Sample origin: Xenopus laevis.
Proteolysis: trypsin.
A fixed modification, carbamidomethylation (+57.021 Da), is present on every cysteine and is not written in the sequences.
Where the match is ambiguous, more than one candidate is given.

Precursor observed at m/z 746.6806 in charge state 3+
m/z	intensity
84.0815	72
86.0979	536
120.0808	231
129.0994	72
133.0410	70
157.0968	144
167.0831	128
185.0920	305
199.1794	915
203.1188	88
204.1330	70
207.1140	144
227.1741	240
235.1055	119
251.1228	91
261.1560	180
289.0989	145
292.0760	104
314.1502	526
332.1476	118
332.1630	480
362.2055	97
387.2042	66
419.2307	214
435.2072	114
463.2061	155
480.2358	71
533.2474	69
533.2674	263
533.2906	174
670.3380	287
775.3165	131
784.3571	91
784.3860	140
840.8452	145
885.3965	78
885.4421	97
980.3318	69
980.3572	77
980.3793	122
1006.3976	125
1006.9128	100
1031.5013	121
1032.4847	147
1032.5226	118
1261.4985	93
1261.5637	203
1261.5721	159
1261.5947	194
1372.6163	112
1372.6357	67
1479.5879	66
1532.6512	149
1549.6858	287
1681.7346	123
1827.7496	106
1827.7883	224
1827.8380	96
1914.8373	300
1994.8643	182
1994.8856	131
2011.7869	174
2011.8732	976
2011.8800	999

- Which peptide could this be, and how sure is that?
  IIPSFMCQGGDFTNHNGTGGK
Reliability: 99%

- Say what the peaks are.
  84.0815  immonium K-NH3
86.0979  immonium L/I
120.0808  immonium F
129.0994  y1-H2O
133.0410  immonium C(cam)
157.0968  int(PS-CO)
167.0831  int(PS-H2O)
185.0920  int(PS)
199.1794  a2
204.1330  y2
207.1140  int(SF-CO)
227.1741  b2
235.1055  int(SF)
261.1560  y3
289.0989  int(CQ)
292.0760  int(MC)
314.1502  int(PSF-H2O)
332.1630  int(PSF)
362.2055  y4
419.2307  y5
463.2061  int(PSFM)
533.2674  y6
670.3380  y7
775.3165  y15²⁺
784.3571  y8
840.8452  y16²⁺
885.3965  y9
1006.3976  y19²⁺
1006.9128  y19²⁺ 13C
1032.4847  y10
1261.5637  y13
1372.6163  y14-NH3
1532.6512  y15-NH3
1549.6858  y15
1827.7496  y17
1914.8373  y18
1994.8643  y19-NH3
2011.8732  y19

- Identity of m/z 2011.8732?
  The identity of the m/z 2011.8732 peak is y19: the last 19 residues (PSFMCQGGDFTNHNGTGGK), charge 1+.